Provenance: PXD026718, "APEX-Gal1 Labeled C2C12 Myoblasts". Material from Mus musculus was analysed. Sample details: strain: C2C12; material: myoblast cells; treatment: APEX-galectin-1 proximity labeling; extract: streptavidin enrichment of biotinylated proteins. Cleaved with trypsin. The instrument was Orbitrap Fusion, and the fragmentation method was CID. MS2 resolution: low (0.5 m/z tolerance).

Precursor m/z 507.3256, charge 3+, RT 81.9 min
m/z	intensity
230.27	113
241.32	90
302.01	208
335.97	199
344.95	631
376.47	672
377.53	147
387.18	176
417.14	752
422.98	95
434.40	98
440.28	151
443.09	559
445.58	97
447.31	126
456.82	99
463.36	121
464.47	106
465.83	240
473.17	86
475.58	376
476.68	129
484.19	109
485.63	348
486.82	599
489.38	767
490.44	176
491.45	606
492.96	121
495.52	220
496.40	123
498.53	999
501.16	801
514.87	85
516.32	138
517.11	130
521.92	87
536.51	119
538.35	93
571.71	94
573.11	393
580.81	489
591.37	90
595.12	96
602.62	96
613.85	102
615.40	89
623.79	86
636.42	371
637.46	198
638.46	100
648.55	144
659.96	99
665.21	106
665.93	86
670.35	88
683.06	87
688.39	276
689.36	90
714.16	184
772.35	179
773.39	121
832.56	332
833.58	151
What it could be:
1. TTQK[+229.1629]PVFLK[+229.1629] | 0.90
Mods: a TMT 6/10/11-plex tag on K4 and a TMT 6/10/11-plex tag on K9
Molecular formula: C66[13C]8H124N14[15N]2O17
Error: +0.7 ppm
Intensity explained: 38%
Bond coverage: 4 of 8
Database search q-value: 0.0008
Observed mass: 1518.955 Da
Order taken from the database: T1-K4, P5-V6
Ions assigned: 489.38: y2; 417.14: y5++; 376.47: y1; 344.95: b4++; 443.09: b6++; 573.11: b8++; 636.42: y3; 832.56: y5; 688.39: b4; 637.46: y3 iso1; 490.44: y2 iso1; 833.58: y5 iso1; 377.53: y1 iso1; 516.32: b7++; 689.36: b4 iso1